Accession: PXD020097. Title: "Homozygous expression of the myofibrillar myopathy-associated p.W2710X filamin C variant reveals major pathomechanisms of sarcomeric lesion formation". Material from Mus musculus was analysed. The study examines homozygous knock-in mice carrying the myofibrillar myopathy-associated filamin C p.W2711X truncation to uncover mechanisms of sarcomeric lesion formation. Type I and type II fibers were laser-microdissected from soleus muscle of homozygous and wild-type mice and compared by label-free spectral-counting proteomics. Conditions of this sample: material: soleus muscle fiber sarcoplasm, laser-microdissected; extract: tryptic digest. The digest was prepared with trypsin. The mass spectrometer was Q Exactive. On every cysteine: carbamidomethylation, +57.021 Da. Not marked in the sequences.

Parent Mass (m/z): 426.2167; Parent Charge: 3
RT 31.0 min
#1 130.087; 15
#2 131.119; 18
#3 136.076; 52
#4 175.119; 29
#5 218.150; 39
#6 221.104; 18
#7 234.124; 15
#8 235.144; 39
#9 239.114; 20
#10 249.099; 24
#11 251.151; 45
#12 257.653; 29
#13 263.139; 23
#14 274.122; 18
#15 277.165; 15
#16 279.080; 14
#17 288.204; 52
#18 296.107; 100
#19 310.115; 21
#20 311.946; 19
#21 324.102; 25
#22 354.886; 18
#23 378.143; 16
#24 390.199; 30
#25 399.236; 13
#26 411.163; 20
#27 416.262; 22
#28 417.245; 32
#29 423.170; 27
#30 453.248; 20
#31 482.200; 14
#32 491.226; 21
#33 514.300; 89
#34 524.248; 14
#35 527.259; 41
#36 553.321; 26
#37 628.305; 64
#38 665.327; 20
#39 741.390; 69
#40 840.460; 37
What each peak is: 218.150 is y2, 390.199 is y4, 527.259 is y5, 628.305 is y6, 741.390 is y7, 840.460 is y8, 274.122 is b2, 130.087 is y1-17, 310.115 is int HGD, 411.163 is int THGD, 423.170 is int CYV, 136.076 is imm Y
First choice: ICYVITHGDAK
ID confidence: 99%
Modifications: only the fixed ones; Elemental formula: C56H89N15O17S; Calculated mass: 1275.6282 Da; Explained intensity: 35%; Backbone bonds with an ion: 7 of 10; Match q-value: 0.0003; Observed mass: 1275.628 Da; Cleavage: one end was not made by the enzyme; Order not shown by the fragments: I1-C2, G8-D9, A10-K11